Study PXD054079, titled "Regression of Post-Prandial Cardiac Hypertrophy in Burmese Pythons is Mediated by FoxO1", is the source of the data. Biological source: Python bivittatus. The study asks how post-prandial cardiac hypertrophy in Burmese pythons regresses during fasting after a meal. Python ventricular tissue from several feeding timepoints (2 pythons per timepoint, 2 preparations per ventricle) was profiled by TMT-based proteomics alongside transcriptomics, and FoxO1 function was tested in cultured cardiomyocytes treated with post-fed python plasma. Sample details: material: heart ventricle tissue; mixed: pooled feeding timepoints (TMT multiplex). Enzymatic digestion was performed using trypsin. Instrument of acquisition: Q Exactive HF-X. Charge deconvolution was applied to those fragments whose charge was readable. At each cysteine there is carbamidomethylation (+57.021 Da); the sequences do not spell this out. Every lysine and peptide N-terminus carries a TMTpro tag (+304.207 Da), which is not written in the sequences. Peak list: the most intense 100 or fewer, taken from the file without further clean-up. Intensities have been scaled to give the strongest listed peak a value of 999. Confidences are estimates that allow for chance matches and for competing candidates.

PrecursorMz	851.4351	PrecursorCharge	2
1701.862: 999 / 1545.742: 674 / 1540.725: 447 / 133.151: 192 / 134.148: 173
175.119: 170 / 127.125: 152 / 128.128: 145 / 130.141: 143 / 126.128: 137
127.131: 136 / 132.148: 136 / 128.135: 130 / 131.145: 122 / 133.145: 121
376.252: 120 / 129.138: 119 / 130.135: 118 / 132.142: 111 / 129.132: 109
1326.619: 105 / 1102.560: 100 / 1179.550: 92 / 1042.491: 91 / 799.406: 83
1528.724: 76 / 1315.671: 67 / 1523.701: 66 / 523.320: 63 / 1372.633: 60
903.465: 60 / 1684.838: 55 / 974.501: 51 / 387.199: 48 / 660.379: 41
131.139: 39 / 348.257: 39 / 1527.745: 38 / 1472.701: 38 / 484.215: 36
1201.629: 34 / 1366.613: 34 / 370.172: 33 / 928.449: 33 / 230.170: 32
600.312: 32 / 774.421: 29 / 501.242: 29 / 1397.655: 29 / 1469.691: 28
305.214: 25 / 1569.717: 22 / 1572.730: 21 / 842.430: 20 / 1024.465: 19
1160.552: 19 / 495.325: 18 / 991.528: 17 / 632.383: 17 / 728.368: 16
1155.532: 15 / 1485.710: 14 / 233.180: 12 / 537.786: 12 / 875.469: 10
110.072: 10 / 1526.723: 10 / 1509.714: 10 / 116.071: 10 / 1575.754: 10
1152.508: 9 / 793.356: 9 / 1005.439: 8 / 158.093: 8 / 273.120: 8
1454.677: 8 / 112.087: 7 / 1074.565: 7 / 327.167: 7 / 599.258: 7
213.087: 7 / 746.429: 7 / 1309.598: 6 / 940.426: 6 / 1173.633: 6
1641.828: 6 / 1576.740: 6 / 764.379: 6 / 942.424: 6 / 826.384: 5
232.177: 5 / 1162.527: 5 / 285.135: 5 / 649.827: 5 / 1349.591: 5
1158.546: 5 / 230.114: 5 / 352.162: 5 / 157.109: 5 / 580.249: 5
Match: AFHNEAQVNPDR (confidence 0.99)
Modifications: only the fixed ones; Molecular formula: C67[13C]7H113N21[15N]2O23; Monoisotopic mass: 1700.8555 Da; Mass error: +0.1 ppm; Matched intensity: 72%; Backbone bonds with an ion: 10 of 11; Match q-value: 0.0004; Protein: T-complex protein 1 subunit alpha (TCP1, A0A9F2R870); Location: 471-482; Protein's organism: Python bivittatus; Observed mass: 1700.856 Da; Order not shown by the fragments: P10-D11
Peak annotations:
110.072: imm(H)
112.087: imm(R-NH3)
126.128: reporter
127.125: reporter
127.131: reporter
128.128: reporter
128.135: reporter
129.132: reporter
129.138: reporter
130.135: reporter
130.141: reporter
131.139: reporter
131.145: reporter
132.142: reporter
132.148: reporter
133.145: reporter
133.151: reporter
134.148: reporter
157.109: y1-H2O
158.093: y1-NH3
175.119: y1
273.120: y2-NH3
305.214: tag ion
348.257: a1
370.172: y3-NH3
376.252: b1
387.199: y3
484.215: y4-NH3
495.325: a2
501.242: y4
523.320: b2
600.312: y5
632.383: a3
649.827: b9-NH3++
660.379: b3
728.368: y6
746.429: a4
764.379: b11++
774.421: b4
799.406: y7
842.430: p-H2O++
875.469: a5
903.465: b5
928.449: y8
974.501: b6
1042.491: y9
1074.565: a7
1102.560: b7
1162.527: y10-NH3
1173.633: a8
1179.550: y10
1201.629: b8
1309.598: y11-NH3
1315.671: b9
1326.619: y11
1527.745: b11
1701.862: p